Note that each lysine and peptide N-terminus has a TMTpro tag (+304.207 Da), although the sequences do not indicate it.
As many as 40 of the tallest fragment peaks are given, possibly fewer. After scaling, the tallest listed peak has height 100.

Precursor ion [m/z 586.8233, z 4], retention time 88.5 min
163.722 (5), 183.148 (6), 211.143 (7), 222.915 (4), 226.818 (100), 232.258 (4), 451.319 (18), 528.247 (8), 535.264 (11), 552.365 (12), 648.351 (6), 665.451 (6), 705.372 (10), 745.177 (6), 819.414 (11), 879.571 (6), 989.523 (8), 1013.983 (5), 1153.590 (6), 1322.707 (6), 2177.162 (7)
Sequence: DDLGNLGYPLMADLTK
Certainty: almost certain, 99%
Elemental formula: C92[13C]14H172N20[15N]4O32S; Calculated mass: 2343.2641 Da; Protein: Thioredoxin peroxidase (Bd3525, Q6MHL7); Residues: 86-101
Fragment assignments:
y1: 451.319
int(PLMAD): 528.247
b2: 535.264
y2: 552.365
b3: 648.351
y3: 665.451
b4: 705.372
b5: 819.414
b7: 989.523

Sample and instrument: Sample origin: Bdellovibrio bacteriovorus HD100. Sample details: strain: HD100 and K-12 MG1655; material: cell pellet; genotype: wild type; medium: Ca/HEPES buffer. Protein digestion was performed with trypsin. MS used: Orbitrap Fusion Lumos.